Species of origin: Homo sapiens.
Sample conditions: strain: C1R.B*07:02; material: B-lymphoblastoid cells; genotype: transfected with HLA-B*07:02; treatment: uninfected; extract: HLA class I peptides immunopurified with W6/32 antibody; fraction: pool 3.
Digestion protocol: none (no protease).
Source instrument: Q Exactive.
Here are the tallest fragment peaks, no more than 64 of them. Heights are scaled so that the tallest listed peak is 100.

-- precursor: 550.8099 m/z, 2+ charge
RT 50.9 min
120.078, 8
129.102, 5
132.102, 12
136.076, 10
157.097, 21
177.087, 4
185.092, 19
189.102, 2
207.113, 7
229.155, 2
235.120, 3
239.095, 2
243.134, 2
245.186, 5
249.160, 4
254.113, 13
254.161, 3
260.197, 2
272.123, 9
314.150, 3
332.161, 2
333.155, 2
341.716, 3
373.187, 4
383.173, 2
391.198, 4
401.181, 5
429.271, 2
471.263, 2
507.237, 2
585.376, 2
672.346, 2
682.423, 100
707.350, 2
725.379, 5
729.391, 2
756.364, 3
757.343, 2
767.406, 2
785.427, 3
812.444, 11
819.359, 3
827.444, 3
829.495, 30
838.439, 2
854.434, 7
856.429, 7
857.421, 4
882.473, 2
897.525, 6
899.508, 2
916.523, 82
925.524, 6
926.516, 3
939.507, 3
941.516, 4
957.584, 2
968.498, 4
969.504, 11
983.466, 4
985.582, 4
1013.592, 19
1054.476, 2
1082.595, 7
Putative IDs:
* SPSFPRPSLL (99%)
Modified residues: none
Chemical formula: C51H81N13O14
Calculated monoisotopic mass: 1099.6026 Da
Mass error: +2.4 ppm
Intensity explained: 67%
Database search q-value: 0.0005
From protein: Zinc finger protein 592 (ZNF592, Q92610)
Position in protein: 1052-1061
Precursor neutral mass: 1099.605 Da
Fragment ions:
132.10 y1
245.19 y2
429.27 y4
585.38 y5
682.42 y6
341.72 y6(2+)
829.50 y7
916.52 y8
185.09 b2
272.12 b3
672.35 b6
856.43 b8
969.50 b9
254.11 b3-18
401.18 b4-18
157.10 a2
941.52 a9
254.16 int(PR)
314.15 int(PSF-18)
332.16 int(PSF)
120.08 imm. F